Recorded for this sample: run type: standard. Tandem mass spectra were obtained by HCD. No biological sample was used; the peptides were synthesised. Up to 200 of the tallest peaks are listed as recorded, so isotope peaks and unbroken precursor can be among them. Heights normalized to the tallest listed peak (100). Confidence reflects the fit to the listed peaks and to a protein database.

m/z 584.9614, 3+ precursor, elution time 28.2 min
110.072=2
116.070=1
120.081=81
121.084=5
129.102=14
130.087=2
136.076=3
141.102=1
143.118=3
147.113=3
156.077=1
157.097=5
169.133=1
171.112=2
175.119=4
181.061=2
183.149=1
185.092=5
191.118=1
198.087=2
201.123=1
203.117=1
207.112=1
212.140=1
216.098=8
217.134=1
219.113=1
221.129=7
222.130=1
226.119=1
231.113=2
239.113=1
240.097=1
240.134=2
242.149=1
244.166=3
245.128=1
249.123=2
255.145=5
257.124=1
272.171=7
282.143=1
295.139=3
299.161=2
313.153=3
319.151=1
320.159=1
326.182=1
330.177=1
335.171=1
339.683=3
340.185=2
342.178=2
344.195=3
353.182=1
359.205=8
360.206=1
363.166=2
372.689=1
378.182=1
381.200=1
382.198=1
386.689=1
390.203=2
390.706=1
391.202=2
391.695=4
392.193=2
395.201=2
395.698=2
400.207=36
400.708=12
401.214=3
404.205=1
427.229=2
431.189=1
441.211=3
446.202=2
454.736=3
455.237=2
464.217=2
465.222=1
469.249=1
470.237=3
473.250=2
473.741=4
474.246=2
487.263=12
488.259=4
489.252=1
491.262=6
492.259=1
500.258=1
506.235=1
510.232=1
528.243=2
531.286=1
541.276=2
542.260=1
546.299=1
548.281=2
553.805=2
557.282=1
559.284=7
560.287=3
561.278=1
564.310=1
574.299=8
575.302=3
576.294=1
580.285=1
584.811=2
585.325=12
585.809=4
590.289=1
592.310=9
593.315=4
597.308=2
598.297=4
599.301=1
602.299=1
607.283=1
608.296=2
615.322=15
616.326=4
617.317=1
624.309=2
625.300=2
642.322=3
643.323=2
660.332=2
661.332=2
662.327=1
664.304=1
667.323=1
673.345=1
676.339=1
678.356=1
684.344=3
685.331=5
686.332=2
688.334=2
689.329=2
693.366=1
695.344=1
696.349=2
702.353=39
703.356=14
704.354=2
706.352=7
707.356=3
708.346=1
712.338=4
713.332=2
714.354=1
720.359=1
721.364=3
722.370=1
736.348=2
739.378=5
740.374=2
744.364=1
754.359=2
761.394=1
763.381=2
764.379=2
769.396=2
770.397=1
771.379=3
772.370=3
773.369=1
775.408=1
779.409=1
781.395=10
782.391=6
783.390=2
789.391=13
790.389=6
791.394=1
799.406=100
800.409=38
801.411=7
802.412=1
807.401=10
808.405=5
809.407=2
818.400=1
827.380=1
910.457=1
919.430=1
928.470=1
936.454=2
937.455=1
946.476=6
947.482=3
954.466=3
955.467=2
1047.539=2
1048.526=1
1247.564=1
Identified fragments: 175.12 [y1], 272.17 [y2], 359.21 [y3], 487.26 [y4], 615.32 [y5], 702.35 [y6], 799.41 [y7], 400.21 [y7²⁺], 946.48 [y8], 473.74 [y8²⁺], 769.40 [y14²⁺], 216.10 [b2], 344.20 [b3], 559.28 [b6], 706.35 [b7], 807.40 [b8], 404.21 [b8²⁺], 954.47 [b9], 255.15 [y2-NH3], 342.18 [y3-NH3], 469.25 [y4-H2O], 597.31 [y5-H2O], 598.30 [y5-NH3], 299.16 [y5-H2O²⁺], 684.34 [y6-H2O], 685.33 [y6-NH3], 781.40 [y7-H2O], 391.20 [y7-H2O²⁺], 391.70 [y7-NH3²⁺], 928.47 [y8-H2O], 624.31 [y11-H2O²⁺], 198.09 [b2-H2O], 326.18 [b3-H2O], 470.24 [b5-H2O], 541.28 [b6-H2O], 542.26 [b6-NH3], 789.39 [b8-H2O], 395.20 [b8-H2O²⁺], 936.45 [b9-H2O], 625.30 [b12-NH3²⁺], 531.29 [a6], 678.36 [a7], 779.41 [a8], 157.10 [internal PS-CO], 185.09 [internal PS], 191.12 [internal AF-CO], 217.13 [internal FP-CO], 219.11 [internal AF], 221.13 [internal FT-CO], 231.11 [internal FT-H2O], 245.13 [internal FP], 249.12 [internal FT], 257.12 [internal QQ], 295.14 [internal PSQ-H2O], 313.15 [internal PSQ], 320.16 [internal AFT], 363.17 [internal GSAF], 401.21 [internal QKGS], 431.19 [internal SQQS], 441.21 [internal PSQQ], 528.24 [internal PSQQS], 120.08 [immonium F], 121.08 [immonium F M+1], 222.13 [internal FT-CO M+1], 360.21 [y3 M+1], 392.19 [y7-NH3²⁺ M+1], 400.71 [y7²⁺ M+1], 474.25 [y8²⁺ M+1], 560.29 [b6 M+1], 599.30 [y5-NH3 M+1], 616.33 [y5 M+1], 686.33 [y6-NH3 M+1], 703.36 [y6 M+1], 704.35 [y6 M+2], 707.36 [b7 M+1], 790.39 [b8-H2O M+1], 791.39 [b8-H2O M+2], 800.41 [y7 M+1], 801.41 [y7 M+2], 802.41 [y7 M+3], 808.41 [b8 M+1], 809.41 [b8 M+2], 937.46 [b9-H2O M+1], 947.48 [y8 M+1], 955.47 [b9 M+1]
Putative peptide: SQKGSAFTFPSQQSPR (99%)
PTMs: none
Chemical formula: C76H117N23O25
Calculated mass: 1751.8591 Da
Share of listed intensity explained: 71%
Backbone bonds with an ion: 12 of 15
Measured neutral mass: 1751.862 Da
Residues whose order the peaks leave open: S1-Q2, G4-A6